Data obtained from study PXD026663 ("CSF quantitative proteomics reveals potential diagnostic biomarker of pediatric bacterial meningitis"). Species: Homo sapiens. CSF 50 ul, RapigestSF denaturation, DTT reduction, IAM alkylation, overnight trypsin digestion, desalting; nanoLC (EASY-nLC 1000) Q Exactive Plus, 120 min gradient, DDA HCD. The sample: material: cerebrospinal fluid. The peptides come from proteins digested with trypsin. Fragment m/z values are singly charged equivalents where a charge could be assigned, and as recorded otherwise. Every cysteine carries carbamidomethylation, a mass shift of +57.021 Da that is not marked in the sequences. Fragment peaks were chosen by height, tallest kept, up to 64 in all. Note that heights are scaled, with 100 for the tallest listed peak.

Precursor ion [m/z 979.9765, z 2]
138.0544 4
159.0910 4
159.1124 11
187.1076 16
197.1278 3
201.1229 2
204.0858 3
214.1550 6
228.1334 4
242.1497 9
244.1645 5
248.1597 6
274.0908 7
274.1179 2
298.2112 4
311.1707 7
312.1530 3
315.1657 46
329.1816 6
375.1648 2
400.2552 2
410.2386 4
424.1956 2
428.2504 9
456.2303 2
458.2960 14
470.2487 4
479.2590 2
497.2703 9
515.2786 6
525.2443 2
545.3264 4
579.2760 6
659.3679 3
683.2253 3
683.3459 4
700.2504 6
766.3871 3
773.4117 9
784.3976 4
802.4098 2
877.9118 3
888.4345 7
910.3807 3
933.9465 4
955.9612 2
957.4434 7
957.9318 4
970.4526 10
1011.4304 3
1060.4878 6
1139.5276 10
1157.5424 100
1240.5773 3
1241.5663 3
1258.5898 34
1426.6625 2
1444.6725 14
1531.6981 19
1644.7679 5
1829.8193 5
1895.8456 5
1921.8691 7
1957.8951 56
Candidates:
1) SVQLSWTPGDDNNSPITK, probability 99%
Modifications: none
Elemental formula: C84H131N23O31
Calculated monoisotopic mass: 1957.9381 Da
Precursor mass error: +0.2 ppm
Intensity explained: 72%
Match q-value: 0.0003
Organism: Homo sapiens
Order taken from the database: S1-V2, G9-D10, P15-I16, T17-K18
Peak identities:
138.0544 4 unknown
159.0910 4 immonium W
159.1124 11 a2+
187.1076 16 b2+
197.1278 3 unknown
201.1229 2 int(LS)
204.0858 3 unknown
214.1550 6 int(QL-CO)
228.1334 4 int(VQ)
242.1497 9 int(QL)
244.1645 5 unknown
248.1597 6 y2+
274.0908 7 unknown
274.1179 2 int(SW)
298.2112 4 unknown
311.1707 7 int(QLS-H2O)
312.1530 3 unknown
315.1657 46 b3+
329.1816 6 int(QLS)
375.1648 2 int(SWT)
400.2552 2 a4+
410.2386 4 b4-H2O+
424.1956 2 unknown
428.2504 9 b4+
456.2303 2 unknown
458.2960 14 y4+
470.2487 4 unknown
479.2590 2 unknown
497.2703 9 b5-H2O+
515.2786 6 b5+
525.2443 2 unknown
545.3264 4 y5+
579.2760 6 y11++
659.3679 3 y6+
683.2253 3 unknown
683.3459 4 b6-H2O+
700.2504 6 unknown
766.3871 3 unknown
773.4117 9 y7+
784.3976 4 b7-H2O+
802.4098 2 b7+
877.9118 3 y16-H2O++
888.4345 7 y8+
910.3807 3 unknown
933.9465 4 unknown
955.9612 2 unknown
957.4434 7 unknown
957.9318 4 unknown
970.4526 10 unknown
1011.4304 3 unknown
1060.4878 6 y10+
1139.5276 10 y11-H2O+
1157.5424 100 y11+
1240.5773 3 y12-H2O+
1241.5663 3 y12-NH3+
1258.5898 34 y12+
1426.6625 2 y13-H2O+
1444.6725 14 y13+
1531.6981 19 y14+
1644.7679 5 y15+
1829.8193 5 unknown
1895.8456 5 unknown
1921.8691 7 unknown
1957.8951 56 unknown